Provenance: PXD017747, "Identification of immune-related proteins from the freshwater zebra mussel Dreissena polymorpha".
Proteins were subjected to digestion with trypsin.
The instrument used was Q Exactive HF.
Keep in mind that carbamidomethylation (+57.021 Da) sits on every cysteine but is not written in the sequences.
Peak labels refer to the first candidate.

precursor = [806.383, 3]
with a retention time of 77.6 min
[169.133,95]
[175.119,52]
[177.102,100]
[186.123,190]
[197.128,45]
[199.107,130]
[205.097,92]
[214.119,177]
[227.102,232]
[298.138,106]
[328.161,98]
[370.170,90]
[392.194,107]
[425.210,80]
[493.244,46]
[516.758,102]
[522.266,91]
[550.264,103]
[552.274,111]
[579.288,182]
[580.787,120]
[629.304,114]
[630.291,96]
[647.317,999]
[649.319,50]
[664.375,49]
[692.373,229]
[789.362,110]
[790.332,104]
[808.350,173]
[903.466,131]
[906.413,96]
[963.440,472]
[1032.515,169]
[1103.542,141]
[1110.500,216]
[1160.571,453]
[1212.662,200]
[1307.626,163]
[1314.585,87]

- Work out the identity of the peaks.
  y(3) +NMK	392.194
y(4) +T	493.244
y(5) +G	550.264
y(6) +P	647.317
y(8) +VC	906.413
y(9) +G	963.440
y(10) +F	1110.500
y(12) +GF	1314.585
b(5)	522.266
b(6) +G	579.288
b(7) +I	692.373
b(9) +NP	903.466
b(10) +E	1032.515
b(10)^2+	516.758
b(11) +A	1103.542
b(11)^2+	552.274
b(12) +G	1160.571
b(12)^2+	580.787
b(13) +F	1307.626
y(6)-H2O	629.304
y(6)-NH3	630.291
y(7)-NH3	790.332
a(7)	664.375
int GF-CO	177.102
int PE-CO	199.107
int GF	205.097
int PE	227.102
int PEA	298.138
int PGTN	370.170

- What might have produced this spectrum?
  DGVLHGINPEAGFFGVCPGTNMK, 98%